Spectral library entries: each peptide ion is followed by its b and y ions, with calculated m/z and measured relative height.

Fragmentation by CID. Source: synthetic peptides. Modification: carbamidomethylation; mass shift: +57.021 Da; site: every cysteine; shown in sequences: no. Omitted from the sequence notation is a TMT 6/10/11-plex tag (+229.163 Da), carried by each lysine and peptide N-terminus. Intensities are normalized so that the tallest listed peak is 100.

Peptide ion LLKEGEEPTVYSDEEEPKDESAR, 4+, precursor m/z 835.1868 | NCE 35
333.188 8.0 y3
343.254 6.8 b1
344.528 2.3 y7+++
387.542 2.3 y8+++
407.302 3.4 b3++
430.556 1.1 y9+++
456.338 4.5 b2
462.231 43.2 y4
467.761 2.3 y6++
471.823 12.5 b4++
473.570 3.4 y10+++
500.334 6.8 b5++
516.288 55.7 y7++
564.855 36.4 b6++
577.258 5.7 y5
580.809 27.3 y8++
595.278 1.1 y13+++
628.300 1.1 y14+++
629.376 80.7 b7++
645.330 28.4 y9++
661.983 2.3 y15+++
677.903 4.5 b8++
694.334 3.4 y16+++
709.852 77.3 y10++
728.427 25.0 b9++
737.348 2.3 y17+++
767.365 4.5 y11++
777.961 42.0 b10++
780.362 8.0 y18+++
799.369 8.0 y19+++
810.881 14.8 y12++
813.596 22.7 b3
842.384 2.3 y20+++
859.492 25.0 b11++
892.413 21.6 y13++
903.008 8.0 b12++
921.163 5.7 b18+++
934.516 2.3 y6
941.947 11.4 y14++
942.639 5.7 b4
959.505 93.2 b19+++
960.522 100.0 b13++
961.470 37.5 y21+++
992.471 2.3 y15++
999.660 20.5 b5
1002.520 26.1 b20+++
1025.043 22.7 b14++
1031.568 23.9 y7
1040.997 68.2 y16++
1055.209 28.4 b22+++
1089.565 21.6 b15++
1105.519 8.0 y17++
1128.703 10.2 b6
1154.086 27.3 b16++
1160.611 6.8 y8
1170.040 3.4 y18++
1198.551 13.6 y19++
1257.745 13.6 b7
1263.072 3.4 y20++
1289.653 3.4 y9
1441.701 1.1 y21++
1455.846 1.1 b9
1503.276 2.3 b20++
1554.914 2.3 b10
1620.755 2.3 y12

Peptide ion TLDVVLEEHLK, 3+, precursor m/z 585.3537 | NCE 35
313.713 33.0 y3++
331.218 2.0 b1
376.276 96.0 y1
378.234 17.0 y4++
442.756 7.0 y5++
444.302 2.0 b2
489.360 100.0 y2
499.298 18.0 y6++
548.832 3.0 y7++
559.329 26.0 b3
598.366 19.0 y8++
626.419 45.0 y3
633.351 61.0 b9++
658.397 28.0 b4
689.893 31.0 b10++
712.422 3.0 y10++
755.461 17.0 y4
757.466 65.0 b5
870.550 24.0 b6
884.504 13.0 y5
997.588 4.0 y6
999.592 29.0 b7
1128.635 41.0 b8

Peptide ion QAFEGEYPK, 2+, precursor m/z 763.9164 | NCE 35
358.229 35.0 b1
376.276 24.0 y1
429.266 28.0 b2
473.328 100.0 y2
549.787 1.0 y7++
576.334 28.0 b3
636.392 45.0 y3
705.377 58.0 b4
822.456 58.0 y5
891.441 75.0 b6
951.498 26.0 y6
1054.504 70.0 b7
1098.567 30.0 y7
1151.557 5.0 b8
1169.604 43.0 y8

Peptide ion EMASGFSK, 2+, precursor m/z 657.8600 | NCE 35
359.213 80.0 b1
376.276 30.0 y1
463.308 55.0 y2
490.253 79.0 b2
561.290 72.0 b3
610.376 24.0 y3
648.322 68.0 b4
667.398 44.0 y4
705.344 24.0 b5
754.430 100.0 y5
825.467 84.0 y6
852.412 36.0 b6
939.444 22.0 b7
956.507 94.0 y7

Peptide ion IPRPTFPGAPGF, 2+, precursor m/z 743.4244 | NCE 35
320.160 39.0 y3
343.254 28.0 b1
391.198 3.0 y4
471.292 3.0 b6++
519.819 3.0 b7++
545.272 14.0 y6
548.329 10.0 b8++
572.301 1.0 y11++
583.848 32.0 b9++
596.408 7.0 b3
632.374 13.0 b10++
660.885 25.0 b11++
692.340 3.0 y7
693.461 4.0 b4
794.509 3.0 b5
890.441 2.0 y9
941.577 21.0 b6
1046.542 1.0 y10
1095.651 7.0 b8
1143.595 100.0 y11
1166.688 75.0 b9

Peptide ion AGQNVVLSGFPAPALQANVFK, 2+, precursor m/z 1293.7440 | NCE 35
376.276 9.0 y1
486.287 6.0 b3
523.344 10.0 y2
600.330 19.0 b4
622.413 8.0 y3
699.399 26.0 b5
736.456 8.0 y4
766.445 1.0 y12++
798.467 36.0 b6
807.493 15.0 y5
838.472 2.0 y14++
895.014 2.0 y15++
911.551 45.0 b7
935.551 11.0 y6
944.548 4.0 y16++
994.083 2.0 y17++
998.583 18.0 b8
1048.635 14.0 y7
1051.104 3.0 y18++
1055.605 16.0 b9
1202.673 80.0 b10
1216.725 52.0 y9
1370.763 30.0 b12
1384.815 100.0 y11
1467.816 2.0 b13
1531.883 8.0 y12
1538.853 6.0 b14
1588.905 30.0 y13
1651.937 8.0 b15
1675.937 24.0 y14
1779.995 8.0 b16
1789.021 24.0 y15
1851.033 4.0 b17
1888.089 19.0 y16
1965.076 2.0 b18
1987.158 9.0 y17

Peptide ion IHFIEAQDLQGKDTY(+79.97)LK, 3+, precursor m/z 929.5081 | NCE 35
314.194 1.0 b3++
343.254 40.0 b1
366.698 2.0 y3++
376.276 35.0 y1
435.258 1.0 b5++
470.776 5.0 b6++
474.736 10.0 y5++
480.313 15.0 b2
489.360 9.0 y2
534.806 1.0 b7++
592.319 7.0 b8++
627.382 21.0 b3
648.861 4.0 b9++
653.365 8.0 y6++
681.875 22.0 y7++
712.890 11.0 b10++
732.389 13.0 y3
740.466 21.0 b4
741.401 15.0 b11++
745.905 9.0 y8++
802.447 100.0 y9++
833.437 43.0 y4
859.960 15.0 y10++
869.508 35.0 b5
920.030 52.0 b12++
940.545 10.0 b6
948.464 18.0 y5
959.508 20.0 y12++
977.544 63.0 b13++
1024.029 14.0 y13++
1028.067 13.0 b14++
1068.604 12.0 b7
1080.571 24.0 y14++
1149.582 12.0 b15++
1154.106 15.0 y15++
1183.631 52.0 b8
1206.124 19.0 b16++
1222.635 50.0 y16++
1296.715 7.0 b9
1305.722 5.0 y6
1362.743 4.0 y7
1424.774 10.0 b10
1481.795 5.0 b11
1603.886 5.0 y9

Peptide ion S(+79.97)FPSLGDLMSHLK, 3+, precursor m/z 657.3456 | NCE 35
313.713 33.3 y3++
357.229 20.0 y4++
376.276 86.7 y1
397.169 13.3 b1
422.749 13.3 y5++
479.291 40.0 y6++
489.360 100.0 y2
536.805 6.7 y7++
544.237 26.7 b2
565.315 20.0 y8++
621.858 6.7 y9++
626.419 60.0 y3
641.290 13.3 b3
713.451 80.0 y4
741.339 26.7 b11++
787.434 33.3 y12++
797.881 33.3 b12++
844.491 20.0 y5
1013.454 53.3 b7
1072.602 6.7 y7
1126.538 13.3 b8
1257.579 6.7 b9